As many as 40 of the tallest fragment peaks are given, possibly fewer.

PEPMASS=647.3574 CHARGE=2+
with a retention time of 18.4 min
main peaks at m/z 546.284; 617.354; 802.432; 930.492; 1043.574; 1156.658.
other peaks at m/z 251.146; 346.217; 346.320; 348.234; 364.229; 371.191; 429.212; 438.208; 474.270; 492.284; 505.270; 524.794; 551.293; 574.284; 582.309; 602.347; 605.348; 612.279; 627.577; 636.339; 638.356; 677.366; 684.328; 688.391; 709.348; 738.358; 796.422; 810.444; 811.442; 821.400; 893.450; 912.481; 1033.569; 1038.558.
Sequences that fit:
#1 HLIQNAIIESR	99%
Elemental formula: C56H96N18O17 | Theoretical neutral mass: 1292.7201 Da | Precursor error: -15.3 ppm | Share of listed intensity explained: 59% | Backbone bonds with an ion: 6 of 10 | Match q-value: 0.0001 | Measured neutral mass: 1292.700 Da | Specificity: one end was not made by the enzyme | Order not shown by the fragments: I7-R11
Explained peaks: {"251.146": "b2", "346.217": "b3-H2O", "364.229": "b3", "492.284": "b4", "551.293": "b10-H2O++", "617.354": "y5", "638.356": "precursor-H2O++", "677.366": "b6", "688.391": "y6", "802.432": "y7", "912.481": "y8-H2O", "930.492": "y8", "1043.574": "y9", "1156.658": "y10"}

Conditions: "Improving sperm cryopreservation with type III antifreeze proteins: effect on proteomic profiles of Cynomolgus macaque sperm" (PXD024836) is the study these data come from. Sample details: organism: Macaca fascicularis; material: sperm. The proteins had been digested by trypsin. Acquisition instrument: timsTOF Pro.